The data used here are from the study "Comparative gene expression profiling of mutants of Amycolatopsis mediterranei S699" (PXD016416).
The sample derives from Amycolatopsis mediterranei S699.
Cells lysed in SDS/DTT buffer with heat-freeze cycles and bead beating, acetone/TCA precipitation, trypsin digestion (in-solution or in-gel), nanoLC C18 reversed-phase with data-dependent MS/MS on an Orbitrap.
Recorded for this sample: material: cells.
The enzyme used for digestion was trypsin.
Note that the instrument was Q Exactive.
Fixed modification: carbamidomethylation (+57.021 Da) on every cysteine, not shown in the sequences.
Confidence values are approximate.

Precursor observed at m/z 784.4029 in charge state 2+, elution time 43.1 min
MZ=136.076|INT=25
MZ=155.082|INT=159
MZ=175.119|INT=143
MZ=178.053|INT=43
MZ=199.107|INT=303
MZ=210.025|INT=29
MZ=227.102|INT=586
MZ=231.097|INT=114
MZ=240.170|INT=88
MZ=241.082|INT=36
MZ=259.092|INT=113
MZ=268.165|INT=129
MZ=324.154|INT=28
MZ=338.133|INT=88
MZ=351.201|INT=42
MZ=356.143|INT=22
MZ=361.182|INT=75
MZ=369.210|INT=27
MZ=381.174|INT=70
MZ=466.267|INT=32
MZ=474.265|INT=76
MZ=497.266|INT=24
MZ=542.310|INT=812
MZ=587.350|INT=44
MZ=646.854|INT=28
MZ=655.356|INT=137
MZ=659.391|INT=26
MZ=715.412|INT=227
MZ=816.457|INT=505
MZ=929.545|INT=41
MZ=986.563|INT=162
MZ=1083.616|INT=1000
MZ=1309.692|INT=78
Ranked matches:
  EEPEPGITGALIADR	99%
Calculated mass: 1566.7890 Da
Intensity explained: 92%
Taxon: Amycolatopsis mediterranei
Peak identities:
MZ=136.076|INT=25 <none>
MZ=155.082|INT=159 <PG internal>
MZ=175.119|INT=143 <y1>
MZ=178.053|INT=43 <none>
MZ=199.107|INT=303 <EP-CO internal>
MZ=210.025|INT=29 <none>
MZ=227.102|INT=586 <EP internal>
MZ=231.097|INT=114 <a2>
MZ=240.170|INT=88 <none>
MZ=241.082|INT=36 <b2-H2O>
MZ=259.092|INT=113 <b2>
MZ=268.165|INT=129 <PGI internal>
MZ=324.154|INT=28 <PEP internal>
MZ=338.133|INT=88 <b3-H2O>
MZ=351.201|INT=42 <none>
MZ=356.143|INT=22 <b3>
MZ=361.182|INT=75 <y3>
MZ=369.210|INT=27 <PGIT internal>
MZ=381.174|INT=70 <PEPG internal>
MZ=466.267|INT=32 <none>
MZ=474.265|INT=76 <y4>
MZ=497.266|INT=24 <none>
MZ=542.310|INT=812 <y11++>
MZ=587.350|INT=44 <y5>
MZ=646.854|INT=28 <none>
MZ=655.356|INT=137 <y13++>
MZ=659.391|INT=26 <none>
MZ=715.412|INT=227 <y7>
MZ=816.457|INT=505 <y8>
MZ=929.545|INT=41 <y9>
MZ=986.563|INT=162 <y10>
MZ=1083.616|INT=1000 <y11>
MZ=1309.692|INT=78 <none>